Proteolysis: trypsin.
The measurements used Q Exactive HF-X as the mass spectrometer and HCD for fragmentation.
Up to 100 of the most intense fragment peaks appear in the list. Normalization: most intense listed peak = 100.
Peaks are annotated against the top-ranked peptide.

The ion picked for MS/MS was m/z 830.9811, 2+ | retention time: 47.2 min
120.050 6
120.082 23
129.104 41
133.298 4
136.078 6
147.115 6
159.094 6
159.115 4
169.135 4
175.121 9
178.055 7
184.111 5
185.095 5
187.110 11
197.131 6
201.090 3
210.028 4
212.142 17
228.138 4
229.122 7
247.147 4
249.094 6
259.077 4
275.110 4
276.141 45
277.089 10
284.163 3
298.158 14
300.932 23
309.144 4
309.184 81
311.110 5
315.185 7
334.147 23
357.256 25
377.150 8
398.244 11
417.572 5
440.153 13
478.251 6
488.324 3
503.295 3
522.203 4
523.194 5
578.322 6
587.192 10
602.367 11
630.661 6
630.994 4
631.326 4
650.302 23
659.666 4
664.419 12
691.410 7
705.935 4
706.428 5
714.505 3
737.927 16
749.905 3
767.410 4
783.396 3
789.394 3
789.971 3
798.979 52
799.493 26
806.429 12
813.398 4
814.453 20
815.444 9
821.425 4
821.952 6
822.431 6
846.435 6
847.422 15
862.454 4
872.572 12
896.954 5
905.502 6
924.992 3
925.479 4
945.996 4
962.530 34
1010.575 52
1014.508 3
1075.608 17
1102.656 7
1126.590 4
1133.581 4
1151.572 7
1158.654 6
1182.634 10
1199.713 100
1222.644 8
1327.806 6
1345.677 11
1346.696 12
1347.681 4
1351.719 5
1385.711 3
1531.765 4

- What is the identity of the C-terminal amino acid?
  R, arginine.

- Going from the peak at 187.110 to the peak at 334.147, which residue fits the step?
  Taking the difference yields 147.037, in agreement with methionine (M) with oxidation, residue mass 147.035.

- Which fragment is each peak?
  175.121 y1 | 488.324 y4 | 872.572 y8 | 1102.656 y10 | 1199.713 y11 | 1327.806 y12 | 737.927 y13++ | 187.110 b2 | 334.147 b3 | 789.394 b7 | 398.244 b4-CH4SO | 159.115 a2 | 798.979 precursor-CH4SO++

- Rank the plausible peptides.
  SVM[+15.9949]KPTEGTILTVIR, probability 99%
Likely also present: KWYGDPVPDVIQSR (2+), giving 315.185 b2 | 478.251 b3 | 602.367 y5 | 650.302 b5 | 814.453 y7 | 1010.575 y9 | 1531.765 y13